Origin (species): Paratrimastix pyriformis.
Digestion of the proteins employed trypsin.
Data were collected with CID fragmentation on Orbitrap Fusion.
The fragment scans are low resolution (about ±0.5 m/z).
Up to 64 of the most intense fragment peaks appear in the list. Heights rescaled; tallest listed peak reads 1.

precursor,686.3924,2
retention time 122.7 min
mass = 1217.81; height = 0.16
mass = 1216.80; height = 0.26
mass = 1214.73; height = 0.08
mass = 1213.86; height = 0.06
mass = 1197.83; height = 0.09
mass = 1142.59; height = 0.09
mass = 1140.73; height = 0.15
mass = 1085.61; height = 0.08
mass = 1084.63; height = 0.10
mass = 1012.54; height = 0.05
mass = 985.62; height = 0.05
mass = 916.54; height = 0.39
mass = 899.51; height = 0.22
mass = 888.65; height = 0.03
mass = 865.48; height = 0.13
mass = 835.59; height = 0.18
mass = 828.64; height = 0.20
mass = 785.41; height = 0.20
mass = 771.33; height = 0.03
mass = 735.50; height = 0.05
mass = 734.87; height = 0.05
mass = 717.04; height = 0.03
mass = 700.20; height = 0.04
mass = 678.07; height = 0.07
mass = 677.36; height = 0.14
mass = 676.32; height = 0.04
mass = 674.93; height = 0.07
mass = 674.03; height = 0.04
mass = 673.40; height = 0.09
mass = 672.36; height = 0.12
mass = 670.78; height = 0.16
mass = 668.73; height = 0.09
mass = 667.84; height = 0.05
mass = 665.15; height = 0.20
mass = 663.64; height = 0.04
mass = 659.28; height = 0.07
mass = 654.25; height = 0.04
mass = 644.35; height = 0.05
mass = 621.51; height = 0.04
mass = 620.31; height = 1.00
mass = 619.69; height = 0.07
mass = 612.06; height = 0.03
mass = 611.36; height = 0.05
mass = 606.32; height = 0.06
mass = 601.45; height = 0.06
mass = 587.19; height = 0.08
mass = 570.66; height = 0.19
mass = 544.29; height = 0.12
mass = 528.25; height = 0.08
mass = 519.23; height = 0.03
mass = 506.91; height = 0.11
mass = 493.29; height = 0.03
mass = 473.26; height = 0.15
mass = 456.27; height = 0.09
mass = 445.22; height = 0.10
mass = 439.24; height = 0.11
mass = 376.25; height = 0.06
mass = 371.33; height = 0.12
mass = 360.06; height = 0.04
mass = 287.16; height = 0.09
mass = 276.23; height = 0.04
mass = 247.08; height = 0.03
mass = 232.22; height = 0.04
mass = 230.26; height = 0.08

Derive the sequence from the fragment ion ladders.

Precursor at m/z 686.3924 and 2+, hence neutral mass 1370.770 Da.

Stepping through the y ions from the C-terminus, beginning from water plus a proton (19.018):
y ion 456.27: +437.25 = a stretch of undetermined residues
y ion 587.19: +130.92 = M
y ion 828.64: +241.45 = a gap that fits L/I + Q (order open)
y ion 899.51: +70.87 = A
y ion 1085.61: +186.10 = W
Interval from the last y ion to the full peptide (MH+): 286.17 = G with the terminal +229.16

Start at 1.007 (a proton) and follow the b series from the N-terminus:
b1 287.16: +286.15 = G with the terminal +229.16
b2 473.26: +186.10 = W
b3 544.29: +71.03 = A
b4 601.45: +57.16 = G
b5 672.36: +70.91 = A
b6 785.41: +113.05 = L/I
b7 916.54: +131.13 = M
b9 1084.63: +168.09 = a gap that fits A + P (order open)
Delta mass, final b ion to full peptide (MH+ minus water): 269.14 = a gap that fits L/I + R (order open)

The steps fix (tmt)-GWAGALM<gap 168.09><gap 269.14>, where a mass stands for residues that they leave open. L stands for leucine or isoleucine, which have the same mass.

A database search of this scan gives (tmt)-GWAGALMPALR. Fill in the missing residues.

168.09 Da is PA, whose residues add up to 168.090.
269.14 Da is LR, whose residues add up to 269.185.
The whole peptide comes to 1370.770 Da, against 1370.770 measured.

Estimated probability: 0.99
Annotated peaks: 456.27 -> y4 | 587.19 -> y5 | 828.64 -> y8 | 899.51 -> y9 | 1085.61 -> y10 | 287.16 -> b1 | 473.26 -> b2 | 544.29 -> b3 | 601.45 -> b4 | 672.36 -> b5 | 785.41 -> b6 | 916.54 -> b7 | 1084.63 -> b9 | 439.24 -> y4-NH3 | 654.25 -> b5-H2O | 445.22 -> a2 | 644.35 -> a5 | 985.62 -> a8 | 677.36 -> prec-H2O++